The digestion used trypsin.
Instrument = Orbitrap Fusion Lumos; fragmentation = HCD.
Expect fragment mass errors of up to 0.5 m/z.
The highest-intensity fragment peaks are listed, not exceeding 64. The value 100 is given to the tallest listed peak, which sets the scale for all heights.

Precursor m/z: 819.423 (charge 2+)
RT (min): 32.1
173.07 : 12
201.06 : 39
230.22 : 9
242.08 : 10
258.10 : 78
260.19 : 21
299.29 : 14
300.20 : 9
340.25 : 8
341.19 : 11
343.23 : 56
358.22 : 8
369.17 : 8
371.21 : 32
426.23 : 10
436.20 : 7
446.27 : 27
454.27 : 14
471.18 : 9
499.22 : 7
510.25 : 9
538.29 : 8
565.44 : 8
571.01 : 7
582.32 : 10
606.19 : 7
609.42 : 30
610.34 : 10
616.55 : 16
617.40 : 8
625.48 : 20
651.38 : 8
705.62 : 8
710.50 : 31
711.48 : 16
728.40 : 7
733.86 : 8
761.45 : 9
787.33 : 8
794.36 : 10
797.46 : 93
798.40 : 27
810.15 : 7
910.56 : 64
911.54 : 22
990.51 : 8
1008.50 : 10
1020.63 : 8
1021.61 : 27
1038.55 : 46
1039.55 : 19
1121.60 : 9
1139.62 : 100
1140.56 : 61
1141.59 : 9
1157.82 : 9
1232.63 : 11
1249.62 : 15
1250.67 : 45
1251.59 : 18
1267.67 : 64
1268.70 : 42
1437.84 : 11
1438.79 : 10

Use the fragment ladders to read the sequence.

The precursor ion (m/z 819.423, charge 2+) has a neutral mass of 1636.831 Da.

y series, reading in from the C-terminus, initial value water plus a proton (19.018):
y2 260.19: +241.17 = a gap, perhaps K/Q + L/I
y ion 446.27: +186.08 = a gap, perhaps W, or A + D, or E + G, or S + V
y ion 609.42: +163.15 = Y
y ion 710.50: +101.08 = T
y ion 797.46: +86.96 = S
y ion 910.56: +113.10 = L/I
y ion 1038.55: +127.99 = K/Q
y ion 1139.62: +101.07 = T
y ion 1267.67: +128.05 = K/Q
y ion 1437.84: +170.17 = a gap, perhaps A + V, or G + L/I
Interval from the last y ion to the full peptide (MH+): 200.00 = a gap, perhaps A + E, or C + P, or L/I + S, or T + V

From a start of one proton (1.007), the b ions read from the N-terminal end:
b2 201.06: +200.05 = a gap, perhaps A + E, or C + P, or L/I + S, or T + V
b3 258.10: +57.04 = G
b4 371.21: +113.11 = L/I
b5 499.22: +128.01 = K/Q
b7 728.40: +229.18 = a gap, perhaps D + N, or K/Q + T
b ion 1249.62: +521.22 = residues not identified by this step
From: last b ion; to: whole peptide (MH+ - H2O); difference: 370.21 = residues not identified by this step

Joining the ladders at b 1249.62 and y 446.27: 57.04 = G
Joining the ladders at b 1249.62 and y 260.19: 129.04 = E

These singly charged ions give only part of the sequence: [200.05 Da]GL(K/Q)T(K/Q)LSTYGE[241.17 Da]. Read L as L or I.

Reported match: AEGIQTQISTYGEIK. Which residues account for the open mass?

AE weighs 200.080, for the gap of 200.05.
IK weighs 241.179, for the gap of 241.17.
Peptide mass: 1636.831 Da (calculated).

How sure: 0.99
Peak labels:
y2	260.19
y4	446.27
y5	609.42
y6	710.50
y7	797.46
y8	910.56
y9	1038.55
y10	1139.62
y11	1267.67
y13	1437.84
b2	201.06
b3	258.10
b4	371.21
b5	499.22
b7	728.40
b12	1249.62
y9-H2O	1020.63
y9-NH3	1021.61
y10-H2O	1121.60
y11-NH3	1250.67
b6-H2O	582.32
b12-NH3	1232.63
a2	173.07
a3	230.22
a4	343.23
a5	471.18
y5 13C	610.34
y6 13C	711.48
y7 13C	798.40
y8 13C	911.54
y9 13C	1039.55
y10 13C	1140.56
y11-NH3 13C	1251.59
y11 13C	1268.70
y13 13C	1438.79